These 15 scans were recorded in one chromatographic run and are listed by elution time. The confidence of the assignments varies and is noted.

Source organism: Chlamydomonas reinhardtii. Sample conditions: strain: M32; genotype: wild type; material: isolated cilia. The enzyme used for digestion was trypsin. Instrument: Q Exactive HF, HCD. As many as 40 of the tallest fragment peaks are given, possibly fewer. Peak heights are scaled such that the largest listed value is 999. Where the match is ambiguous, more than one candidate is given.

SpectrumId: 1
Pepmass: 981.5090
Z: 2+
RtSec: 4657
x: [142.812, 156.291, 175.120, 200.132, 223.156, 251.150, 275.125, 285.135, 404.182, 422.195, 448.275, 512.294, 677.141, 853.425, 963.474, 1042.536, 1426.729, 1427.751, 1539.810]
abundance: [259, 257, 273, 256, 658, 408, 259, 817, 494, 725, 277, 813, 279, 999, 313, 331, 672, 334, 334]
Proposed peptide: FHHLGEVVASGSLDHTVR via the M+1 peak
Confidence: high, 90%
Molecular formula: C86H133N27O26
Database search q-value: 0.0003
Marked peaks:
ion	m/z
y1+	175.120
int(HL-CO)	223.156
int(HL)	251.150
int(HH)	275.125
b2+	285.135
b3-H2O+	404.182
b3+	422.195
y4+	512.294
y10+	1042.536
y14+	1426.729
y15+	1539.810

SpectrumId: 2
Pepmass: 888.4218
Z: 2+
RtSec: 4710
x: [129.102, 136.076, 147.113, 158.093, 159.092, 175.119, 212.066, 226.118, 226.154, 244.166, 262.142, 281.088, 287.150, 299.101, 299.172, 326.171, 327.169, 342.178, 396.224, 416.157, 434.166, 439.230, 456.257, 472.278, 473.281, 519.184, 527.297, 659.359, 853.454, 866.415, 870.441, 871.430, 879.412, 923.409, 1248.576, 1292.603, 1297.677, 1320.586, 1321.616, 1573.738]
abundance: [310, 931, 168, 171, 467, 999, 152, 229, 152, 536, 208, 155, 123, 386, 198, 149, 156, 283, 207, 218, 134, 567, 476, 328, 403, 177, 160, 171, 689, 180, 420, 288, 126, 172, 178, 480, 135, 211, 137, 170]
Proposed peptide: GN[Ammonia-loss]GSYGTFRPQTAPPSR
Confidence: low, 40%
Other candidates: other [low, 60%]
Marked peaks:
ion	m/z
imm Y	136.076
y1-NH3+	158.093
y1+	175.119
b3+	212.066
int(PQ)	226.118
b4-H2O+	281.088
b4+	299.101
int(PQT)	327.169
y3-NH3+	342.178
y4-NH3+	439.230
y4+	456.257
b6+	519.184
y5+	527.297
y8+	853.454
b9+	923.409
a13+	1292.603
y12-NH3+	1297.677
b13+	1320.586

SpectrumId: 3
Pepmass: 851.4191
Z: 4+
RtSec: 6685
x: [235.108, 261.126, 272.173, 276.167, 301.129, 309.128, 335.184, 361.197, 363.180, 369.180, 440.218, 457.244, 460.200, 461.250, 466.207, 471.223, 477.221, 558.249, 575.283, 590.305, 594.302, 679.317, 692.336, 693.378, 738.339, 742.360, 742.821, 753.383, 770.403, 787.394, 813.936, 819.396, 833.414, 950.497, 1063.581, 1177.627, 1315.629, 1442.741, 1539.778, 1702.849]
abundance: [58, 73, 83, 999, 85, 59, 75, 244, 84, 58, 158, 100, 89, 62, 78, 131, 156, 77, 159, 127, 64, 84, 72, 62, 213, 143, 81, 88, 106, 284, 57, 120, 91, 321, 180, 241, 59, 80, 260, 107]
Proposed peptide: ADVKDNVHYAEDGSVVYPAGHNIVLYSPDTR via the M+1 peak
Confidence: high, 90%
Molecular formula: C150H225N41O50
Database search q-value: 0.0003
Marked peaks:
ion	m/z
int(YA)	235.108
int(YP)	261.126
y2+	276.167
int(HY)	301.129
int(GHN)	309.128
b7-NH3++	363.180
b8++	440.218
int(VKDN)	457.244
int(DNVH)	466.207
y4-NH3+	471.223
int(PAGHN)	477.221
y5-NH3+	558.249
y5+	575.283
int(PAGHNI)	590.305
b12++	679.317
y6+	738.339
b7+	742.360
b14-NH3++	742.821
y14++	770.403
y22+++	787.394
y7-H2O+	833.414
y8+	950.497
y9+	1063.581
y10+	1177.627
y13+	1442.741
y14+	1539.778
y15+	1702.849

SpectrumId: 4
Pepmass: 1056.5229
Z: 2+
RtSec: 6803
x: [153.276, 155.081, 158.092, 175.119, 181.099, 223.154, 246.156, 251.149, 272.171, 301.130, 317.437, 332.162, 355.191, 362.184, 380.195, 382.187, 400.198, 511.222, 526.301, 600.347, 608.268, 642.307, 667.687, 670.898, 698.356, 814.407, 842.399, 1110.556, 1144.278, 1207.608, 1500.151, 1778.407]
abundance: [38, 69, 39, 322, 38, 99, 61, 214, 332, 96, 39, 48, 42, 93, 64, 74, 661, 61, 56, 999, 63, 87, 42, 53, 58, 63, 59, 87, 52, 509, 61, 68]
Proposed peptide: VYHLEFDPPPSNDPGLSAR via the M+1 peak
Confidence: high, 90%
Molecular formula: C95H139N25O30
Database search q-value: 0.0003
Marked peaks:
ion	m/z
int(PG)	155.081
y1-NH3+	158.092
y1+	175.119
int(HL-CO)	223.154
y2+	246.156
int(HL)	251.149
int(YH)	301.130
int(HLE-H2O)	362.184
int(HLE)	380.195
b3-H2O+	382.187
b3+	400.198
y6+	600.347
int(PPPSND)	608.268
y11+	1110.556
y12+	1207.608

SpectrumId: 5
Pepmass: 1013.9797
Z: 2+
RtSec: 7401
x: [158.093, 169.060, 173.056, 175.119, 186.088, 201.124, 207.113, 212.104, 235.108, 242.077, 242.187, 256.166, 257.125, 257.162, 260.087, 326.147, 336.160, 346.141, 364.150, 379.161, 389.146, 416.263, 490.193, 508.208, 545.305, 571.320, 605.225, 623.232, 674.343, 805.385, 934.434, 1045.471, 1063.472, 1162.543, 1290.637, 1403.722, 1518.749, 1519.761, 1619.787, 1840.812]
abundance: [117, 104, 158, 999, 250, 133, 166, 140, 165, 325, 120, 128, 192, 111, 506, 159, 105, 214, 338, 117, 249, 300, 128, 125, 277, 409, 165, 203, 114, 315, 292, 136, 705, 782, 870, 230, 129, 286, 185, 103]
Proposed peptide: DGSFTDIKVEEMEEAAVR via the M+1 peak
Confidence: very high, 99%
Molecular formula: C85H136N22O33S
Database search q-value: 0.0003
Marked peaks:
ion	m/z
y1-NH3+	158.093
b2+	173.056
y1+	175.119
int(SF-CO)	207.113
int(SF)	235.108
b3-H2O+	242.077
int(IK)	242.187
y2-NH3+	257.162
b3+	260.087
int(FTD-H2O)	346.141
int(FTD)	364.150
b4-H2O+	389.146
y4+	416.263
b5-H2O+	490.193
b5+	508.208
y5+	545.305
b6-H2O+	605.225
b6+	623.232
y6+	674.343
y7+	805.385
y8+	934.434
y9-H2O+	1045.471
y9+	1063.472
y10+	1162.543
y11+	1290.637
y12+	1403.722
y13+	1518.749
y13+ 13C	1519.761
y14+	1619.787

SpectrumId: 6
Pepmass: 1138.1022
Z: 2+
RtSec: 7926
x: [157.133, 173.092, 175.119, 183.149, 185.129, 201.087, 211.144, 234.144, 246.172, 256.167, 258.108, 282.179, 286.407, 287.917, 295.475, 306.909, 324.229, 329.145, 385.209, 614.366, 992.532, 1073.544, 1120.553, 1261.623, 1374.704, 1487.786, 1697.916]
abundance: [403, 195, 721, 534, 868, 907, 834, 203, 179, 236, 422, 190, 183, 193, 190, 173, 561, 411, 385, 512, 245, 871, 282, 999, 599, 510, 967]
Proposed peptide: ALAEQPILLGEM[Oxidation]SYQPTAAVR via the M+1 peak
Confidence: high, 90%
Molecular formula: C100H164N26O32S
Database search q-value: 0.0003
Marked peaks:
ion	m/z
a2+	157.133
y1+	175.119
b2+	185.129
b3+	256.167
int(PIL)	324.229
int(AEQ)	329.145
b4+	385.209
y6+	614.366
y12-CH4SO+	1261.623
y13-CH4SO+	1374.704
y14-CH4SO+	1487.786
y16-CH4SO+	1697.916

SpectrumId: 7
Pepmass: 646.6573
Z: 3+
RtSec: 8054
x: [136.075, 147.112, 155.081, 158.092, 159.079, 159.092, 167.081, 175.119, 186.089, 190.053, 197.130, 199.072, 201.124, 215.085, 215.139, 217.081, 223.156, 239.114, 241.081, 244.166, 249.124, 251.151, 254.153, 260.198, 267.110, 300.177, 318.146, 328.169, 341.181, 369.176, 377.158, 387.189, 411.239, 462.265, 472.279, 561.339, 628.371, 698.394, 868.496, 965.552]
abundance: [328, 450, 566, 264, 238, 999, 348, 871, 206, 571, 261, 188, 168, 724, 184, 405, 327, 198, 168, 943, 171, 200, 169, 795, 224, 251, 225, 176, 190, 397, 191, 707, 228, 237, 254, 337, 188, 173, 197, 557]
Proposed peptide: PGSNSQSEWPGLHVSSIR
Confidence: high, 90%
Molecular formula: C83H128N26O28
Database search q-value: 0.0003
Marked peaks:
ion	m/z
b2+	155.081
y1-NH3+	158.092
imm W	159.092
y1+	175.119
y4+	462.265
y5+	561.339
y6+	698.394
y8+	868.496
y9+	965.552

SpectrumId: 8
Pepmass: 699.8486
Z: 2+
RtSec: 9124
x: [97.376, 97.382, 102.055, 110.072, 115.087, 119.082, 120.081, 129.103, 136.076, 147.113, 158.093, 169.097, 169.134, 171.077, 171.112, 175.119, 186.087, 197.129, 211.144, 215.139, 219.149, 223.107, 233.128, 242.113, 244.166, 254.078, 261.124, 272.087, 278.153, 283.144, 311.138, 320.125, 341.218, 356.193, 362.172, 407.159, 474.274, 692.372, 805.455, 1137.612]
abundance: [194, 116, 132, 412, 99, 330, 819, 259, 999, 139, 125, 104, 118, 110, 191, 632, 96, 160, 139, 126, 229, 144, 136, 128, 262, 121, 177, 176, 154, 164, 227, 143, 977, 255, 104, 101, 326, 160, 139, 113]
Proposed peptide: TC[Carbamidomethyl]ANFLAFTPTR
Confidence: moderate, 75%
Other candidates: other [very low, 25%]
Marked peaks:
ion	m/z
imm F	120.081
y1-NH3+	158.093
y1+	175.119
y3-NH3+	356.193
y4+	474.274
y6+	692.372
y7+	805.455
y10+	1137.612

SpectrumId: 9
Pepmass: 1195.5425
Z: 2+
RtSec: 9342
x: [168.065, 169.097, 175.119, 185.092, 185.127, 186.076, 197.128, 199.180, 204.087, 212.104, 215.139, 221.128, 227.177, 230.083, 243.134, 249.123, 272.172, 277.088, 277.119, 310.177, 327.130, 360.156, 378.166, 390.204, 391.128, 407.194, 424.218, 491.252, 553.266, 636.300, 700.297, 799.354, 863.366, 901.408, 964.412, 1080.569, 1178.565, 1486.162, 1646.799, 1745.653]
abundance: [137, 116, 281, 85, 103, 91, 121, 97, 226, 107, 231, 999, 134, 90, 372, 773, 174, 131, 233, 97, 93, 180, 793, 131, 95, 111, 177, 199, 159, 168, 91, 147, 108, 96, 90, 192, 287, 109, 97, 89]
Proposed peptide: TFELLEADEYTLTYM[Oxidation]ENYK via the M+1 peak
Confidence: very high, 99%
Molecular formula: C108H157N21O38S
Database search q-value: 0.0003
Marked peaks:
ion	m/z
int(TL-H2O)	197.128
int(LL-CO)	199.180
int(TL)	215.139
a2+	221.128
int(LL)	227.177
int(EL)	243.134
b2+	249.123
int(M[Oxidation]E)	277.088
int(FE)	277.119
y2+	310.177
b3-H2O+	360.156
b3+	378.166
int(FEL)	390.204
int(M[Oxidation]EN)	391.128
y3-NH3+	407.194
y3+	424.218
b4+	491.252
y4+	553.266
y5-CH4SO+	636.300
y5+	700.297
y6+	863.366
y7+	964.412

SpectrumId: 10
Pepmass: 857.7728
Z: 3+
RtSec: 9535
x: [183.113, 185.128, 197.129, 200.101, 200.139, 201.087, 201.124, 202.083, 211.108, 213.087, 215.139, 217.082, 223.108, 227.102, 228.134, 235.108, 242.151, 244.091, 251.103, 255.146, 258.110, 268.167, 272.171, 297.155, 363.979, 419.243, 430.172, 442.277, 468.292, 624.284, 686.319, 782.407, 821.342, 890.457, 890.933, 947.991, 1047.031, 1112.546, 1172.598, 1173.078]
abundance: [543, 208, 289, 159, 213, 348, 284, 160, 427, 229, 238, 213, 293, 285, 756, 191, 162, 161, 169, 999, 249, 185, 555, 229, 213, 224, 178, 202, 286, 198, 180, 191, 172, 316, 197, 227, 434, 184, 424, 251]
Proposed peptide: LNSYAELSELYGNREEIFGLPR via the M+1 peak
Confidence: high, 90%
Molecular formula: C115H176N30O37
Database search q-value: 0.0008
Marked peaks:
ion	m/z
a2+	200.139
b2-NH3+	211.108
b2+	228.134
y2-NH3+	255.146
int(GLP)	268.167
y2+	272.171
b3-H2O+	297.155
y4+	442.277
y13++	782.407
y15++	890.457
y18++	1047.031

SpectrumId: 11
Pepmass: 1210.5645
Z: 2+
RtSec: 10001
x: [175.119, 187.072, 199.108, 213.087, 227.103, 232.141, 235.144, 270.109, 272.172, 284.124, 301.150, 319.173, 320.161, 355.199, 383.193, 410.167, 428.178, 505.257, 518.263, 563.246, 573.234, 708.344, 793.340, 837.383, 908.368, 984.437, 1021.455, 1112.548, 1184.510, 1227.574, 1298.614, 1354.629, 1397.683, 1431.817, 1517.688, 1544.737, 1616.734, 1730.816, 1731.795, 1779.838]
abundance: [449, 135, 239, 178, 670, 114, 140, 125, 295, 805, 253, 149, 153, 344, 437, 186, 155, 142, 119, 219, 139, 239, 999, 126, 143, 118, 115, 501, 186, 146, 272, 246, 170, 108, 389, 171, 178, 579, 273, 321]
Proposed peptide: PDGGTYVGEFVADKFEGQGQYR
Confidence: very high, 99%
Molecular formula: C108H154N28O36
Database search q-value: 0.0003
Marked peaks:
ion	m/z
y1+	175.119
b2+	213.087
b3+	270.109
int(YVG)	320.161
b5-H2O+	410.167
b5+	428.178
b6-H2O+	573.234
y6+	708.344
y7+	837.383
y9+	1112.548
y10+	1227.574
y11+	1298.614
y12+	1397.683
y13+	1544.737
y15+	1730.816

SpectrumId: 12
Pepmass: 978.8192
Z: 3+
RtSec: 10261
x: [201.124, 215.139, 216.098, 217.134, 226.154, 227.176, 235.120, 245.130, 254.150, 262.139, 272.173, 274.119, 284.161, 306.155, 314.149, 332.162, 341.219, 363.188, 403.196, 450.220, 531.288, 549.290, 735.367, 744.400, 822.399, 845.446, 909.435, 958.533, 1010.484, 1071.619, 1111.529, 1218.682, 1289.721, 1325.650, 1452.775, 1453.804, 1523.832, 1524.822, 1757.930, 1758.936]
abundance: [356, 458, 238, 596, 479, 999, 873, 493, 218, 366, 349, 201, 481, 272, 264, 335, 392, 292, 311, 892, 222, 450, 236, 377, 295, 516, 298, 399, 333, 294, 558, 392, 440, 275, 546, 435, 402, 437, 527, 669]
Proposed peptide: ASPFSAC[Carbamidomethyl]TLSTDGLTVTLTTSSWVSTDK via the M+1 peak
Confidence: high, 90%
Molecular formula: C126H201N31O47S
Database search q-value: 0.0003
Marked peaks:
ion	m/z
y2+	262.139
int(SPF-H2O)	314.149
int(SPF)	332.162
y3+	363.188
b4+	403.196
y4+	450.220
y5-H2O+	531.288
y5+	549.290
y6+	735.367
y7+	822.399
y8+	909.435
y9+	1010.484
y10+	1111.529
y12+	1325.650

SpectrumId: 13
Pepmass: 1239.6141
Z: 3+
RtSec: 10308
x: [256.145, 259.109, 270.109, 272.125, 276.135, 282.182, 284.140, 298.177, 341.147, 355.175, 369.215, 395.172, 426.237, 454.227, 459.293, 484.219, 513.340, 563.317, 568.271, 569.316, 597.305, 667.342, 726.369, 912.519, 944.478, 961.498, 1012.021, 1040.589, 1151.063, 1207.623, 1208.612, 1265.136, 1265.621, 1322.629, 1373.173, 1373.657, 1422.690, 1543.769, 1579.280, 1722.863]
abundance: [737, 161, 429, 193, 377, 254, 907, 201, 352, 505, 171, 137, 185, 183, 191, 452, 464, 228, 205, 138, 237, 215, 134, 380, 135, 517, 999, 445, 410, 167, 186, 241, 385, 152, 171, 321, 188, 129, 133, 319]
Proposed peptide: FQPWAELVTDIDYDGSRPMSTVFVPTAETSSLR via the M+1 peak
Confidence: high, 90%
Molecular formula: C166H251N41O54S
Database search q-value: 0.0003
Marked peaks:
ion	m/z
b2-NH3+	259.109
b2+	276.135
int(VPT)	298.177
b3-H2O+	355.175
int(VPTA)	369.215
int(PWAE)	484.219
y5+	563.317
int(PWAEL)	597.305
y9-NH3+	944.478
y9+	961.498
y19++	1012.021
y21++	1151.063
y11+	1207.623
y23++	1265.136
y24++	1322.629
y25++	1373.173
y26++	1422.690
y28++	1543.769
y29++	1579.280
y16+	1722.863

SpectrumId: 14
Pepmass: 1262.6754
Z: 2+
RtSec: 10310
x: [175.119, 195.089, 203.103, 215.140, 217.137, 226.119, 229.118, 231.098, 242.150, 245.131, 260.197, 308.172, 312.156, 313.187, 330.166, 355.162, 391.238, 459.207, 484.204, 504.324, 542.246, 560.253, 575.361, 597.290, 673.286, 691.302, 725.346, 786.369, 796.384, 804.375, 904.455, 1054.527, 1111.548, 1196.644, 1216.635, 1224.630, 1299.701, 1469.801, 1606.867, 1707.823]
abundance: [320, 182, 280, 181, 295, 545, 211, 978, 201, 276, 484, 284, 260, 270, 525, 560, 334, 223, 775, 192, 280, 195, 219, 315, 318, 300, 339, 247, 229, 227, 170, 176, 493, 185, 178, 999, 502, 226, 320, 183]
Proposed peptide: TEVETMLLHGLPQEELQALMLK via the M+1 peak
Confidence: very high, 99%
Molecular formula: C111H187N27O35S2
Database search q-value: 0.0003
Marked peaks:
ion	m/z
int(HG)	195.089
a2+	203.103
int(ML-CO)	217.137
int(PQ)	226.119
int(EV)	229.118
b2+	231.098
int(LQ)	242.150
int(ML)	245.131
y2+	260.197
int(LHG)	308.172
b3-H2O+	312.156
int(LQA)	313.187
b3+	330.166
int(PQE)	355.162
y3+	391.238
b4+	459.207
int(PQEE)	484.204
y4+	504.324
b5-H2O+	542.246
b5+	560.253
y5+	575.361
int(PQEEL)	597.290
b6-H2O+	673.286
b6+	691.302
int(PQEELQ)	725.346
b7-H2O+	786.369
b7+	804.375
b9+	1054.527
b10+	1111.548
a11+	1196.644
b11+	1224.630
y11+	1299.701
y13+	1469.801
y14+	1606.867
b15+	1707.823

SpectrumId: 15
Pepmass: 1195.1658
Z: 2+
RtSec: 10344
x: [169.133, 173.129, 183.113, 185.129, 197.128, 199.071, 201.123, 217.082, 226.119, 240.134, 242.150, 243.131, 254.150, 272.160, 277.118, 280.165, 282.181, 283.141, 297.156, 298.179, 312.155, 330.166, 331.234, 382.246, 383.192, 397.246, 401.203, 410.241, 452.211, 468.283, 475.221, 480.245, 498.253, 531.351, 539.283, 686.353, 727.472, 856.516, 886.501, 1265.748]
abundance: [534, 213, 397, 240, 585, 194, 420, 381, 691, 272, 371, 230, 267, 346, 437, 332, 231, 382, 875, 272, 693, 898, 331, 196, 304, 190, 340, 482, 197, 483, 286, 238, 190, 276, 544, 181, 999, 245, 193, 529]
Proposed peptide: LSELASVFEFPQAIEPVTVAIK via the M+1 peak
Confidence: high, 90%
Molecular formula: C112H178N24O33
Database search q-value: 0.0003
Marked peaks:
ion	m/z
a2+	173.129
b2-H2O+	183.113
b2+	201.123
int(LAS-H2O)	254.150
int(LAS)	272.160
int(PVT-H2O)	280.165
int(PQA)	297.156
int(PVT)	298.179
b3-H2O+	312.155
b3+	330.166
y3+	331.234
int(PVTV)	397.246
int(SELA)	401.203
int(PQAI)	410.241
int(PVTVA)	468.283
y5+	531.351
int(PQAIE)	539.283
y7+	727.472
y8+	856.516
y12+	1265.748